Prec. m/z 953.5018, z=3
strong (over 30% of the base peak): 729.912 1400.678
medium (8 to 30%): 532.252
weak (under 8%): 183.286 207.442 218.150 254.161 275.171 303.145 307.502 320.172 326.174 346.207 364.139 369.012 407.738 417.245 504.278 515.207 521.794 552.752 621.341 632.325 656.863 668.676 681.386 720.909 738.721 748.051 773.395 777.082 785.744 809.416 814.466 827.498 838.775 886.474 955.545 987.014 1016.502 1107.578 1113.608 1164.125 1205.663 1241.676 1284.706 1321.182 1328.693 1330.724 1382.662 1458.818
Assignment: YRPDLAGLPSTNDPRPGSHPILSAAGAK
Confidence: very strong, 99%
Not ruled out: nothing close
Modified residues: none
Chemical formula: C125H200N38O39
Calculated monoisotopic mass: 2857.4835 Da
Precursor error: +0.0 ppm
Matched intensity: 80%
Bond coverage: 14 of 27
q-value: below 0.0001
Protein match: Fumarate reductase (CTHT_0047930, G0SAV6)
Residues: 275-302
Species: Chaetomium thermophilum
Observed mass: 2857.484 Da
Matched peaks: 218.150 [y2] | 275.171 [y3] | 346.207 [y4] | 417.245 [y5] | 504.278 [y6] | 827.498 [y9] | 1205.663 [y13] | 681.386 [y14^2+] | 1458.818 [y15] | 729.912 [y15^2+] | 987.014 [y20^2+] | 1107.578 [y23^2+] | 1164.125 [y24^2+] | 320.172 [b2] | 532.252 [b4] | 773.395 [b7] | 886.474 [b8] | 1400.678 [b13] | 1016.502 [b19^2+] | 1321.182 [b26^2+] | 720.909 [y15-H2O^2+] | 303.145 [b2-NH3] | 1382.662 [b13-H2O] | 254.161 [int RP] | 326.174 [int PDL] | 515.207 [int PSTND] | 632.325 [int PRPGSH]

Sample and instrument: Species of origin: Thermochaetoides thermophila. Conditions of this sample: material: purified mitochondrial complex I. Digested with trypsin. Precursors were fragmented using HCD; instrument: Orbitrap Fusion Lumos.